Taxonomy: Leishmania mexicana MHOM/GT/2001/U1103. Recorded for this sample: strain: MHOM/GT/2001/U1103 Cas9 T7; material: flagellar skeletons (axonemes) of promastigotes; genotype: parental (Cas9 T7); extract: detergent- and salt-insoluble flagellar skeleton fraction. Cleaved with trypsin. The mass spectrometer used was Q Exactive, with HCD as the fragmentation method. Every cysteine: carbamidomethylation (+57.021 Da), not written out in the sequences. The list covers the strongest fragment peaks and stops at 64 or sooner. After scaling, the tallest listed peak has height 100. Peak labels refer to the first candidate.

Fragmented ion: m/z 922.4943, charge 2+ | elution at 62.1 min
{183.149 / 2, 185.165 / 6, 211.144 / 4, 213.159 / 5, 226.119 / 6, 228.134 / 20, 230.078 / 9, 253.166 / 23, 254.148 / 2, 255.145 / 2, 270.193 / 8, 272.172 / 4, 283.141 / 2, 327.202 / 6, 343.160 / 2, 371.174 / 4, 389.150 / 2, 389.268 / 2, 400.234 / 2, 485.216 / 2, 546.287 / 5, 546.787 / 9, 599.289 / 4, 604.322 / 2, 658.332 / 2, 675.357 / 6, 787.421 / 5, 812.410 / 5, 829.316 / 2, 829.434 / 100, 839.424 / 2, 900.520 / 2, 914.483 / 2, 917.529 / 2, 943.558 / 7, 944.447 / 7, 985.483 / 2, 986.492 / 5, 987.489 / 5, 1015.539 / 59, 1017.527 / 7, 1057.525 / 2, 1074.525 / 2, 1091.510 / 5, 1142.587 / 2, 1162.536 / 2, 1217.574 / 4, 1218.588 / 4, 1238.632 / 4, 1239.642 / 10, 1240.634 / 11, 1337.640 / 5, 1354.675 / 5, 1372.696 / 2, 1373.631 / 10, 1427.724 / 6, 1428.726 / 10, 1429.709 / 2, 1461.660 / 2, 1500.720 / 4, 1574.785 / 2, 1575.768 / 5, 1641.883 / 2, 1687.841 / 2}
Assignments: 183.149 internal-PL-CO, 211.144 internal-PL, 226.119 internal-PQ, 253.166 b2-NH3, 270.193 b2, 371.174 internal-PLC, 389.150 internal-CID, 389.268 a3, 400.234 b3-NH3, 485.216 internal-PQMQ, 599.289 internal-PLCID, 604.322 y5, 787.421 b6, 812.410 y7-NH3, 829.434 y7, 900.520 b7, 944.447 y8, 1015.539 b8, 1217.574 y10, 1240.634 b10, 1354.675 b11-NH3, 1427.724 y12, 1428.726 y12 isotope, 1574.785 y13
Candidate sequences: {"IRFPLCIDPQMQAVR": "90%"}
Mods: only the fixed ones
Elemental formula: C81H134N24O21S2
Monoisotopic mass: 1842.9597 Da
Precursor mass error: +7.8 ppm
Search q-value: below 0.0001
Source protein: Dynein heavy chain (LMXM_33_3880, E9B5I1)
Species: Leishmania mexicana
Residues whose order the peaks leave open: I1-R2, P4-L5, P9-Q10, M11-R15